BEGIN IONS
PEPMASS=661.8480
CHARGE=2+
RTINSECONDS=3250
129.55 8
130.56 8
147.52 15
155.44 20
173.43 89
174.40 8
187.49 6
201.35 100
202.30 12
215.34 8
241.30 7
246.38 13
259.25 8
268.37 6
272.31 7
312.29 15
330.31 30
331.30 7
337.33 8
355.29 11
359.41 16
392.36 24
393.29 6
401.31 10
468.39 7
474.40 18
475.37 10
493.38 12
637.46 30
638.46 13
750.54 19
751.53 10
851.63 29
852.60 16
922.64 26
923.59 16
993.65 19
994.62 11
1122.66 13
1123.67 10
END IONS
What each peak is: y2 +VK at 246.38 | y3 +L at 359.41 | y4 +D at 474.40 | y5 +Y at 637.46 | y6 +L at 750.54 | y7 +T at 851.63 | y8 +A at 922.64 | y9 +A at 993.65 | y10 +E at 1122.66 | b2 +AE at 201.35 | b3 +E at 330.31 | b4 +A at 401.31 | b3-H2O at 312.29 | y5 isotope at 638.46 | y6 isotope at 751.53 | y7 isotope at 852.60 | y8 isotope at 923.59 | y9 isotope at 994.62 | y10 isotope at 1123.67
Suggested sequence: AEEAATLYDLVK (confidence 99%)
Mods: none | Molecular formula: C59H95N13O21 | Calculated monoisotopic mass: 1321.6765 Da | Bond coverage: 9 of 11 | Organism: Trypanosoma brucei

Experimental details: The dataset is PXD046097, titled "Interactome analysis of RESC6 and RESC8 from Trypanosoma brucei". Organism of origin: Trypanosoma brucei. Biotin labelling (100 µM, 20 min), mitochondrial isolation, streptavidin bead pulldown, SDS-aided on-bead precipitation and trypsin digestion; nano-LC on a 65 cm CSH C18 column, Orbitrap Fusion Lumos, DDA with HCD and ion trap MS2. Experimental condition: strain: procyclic form 29-13; material: mitochondrial extract; extract: streptavidin pulldown of biotinylated proteins; genotype: RESC8-TurboID, RESC14 RNAi. The proteins were cleaved with trypsin. Fragmentation by HCD; spectra measured on Orbitrap Fusion Lumos. Fragment tolerance: 0.5 m/z.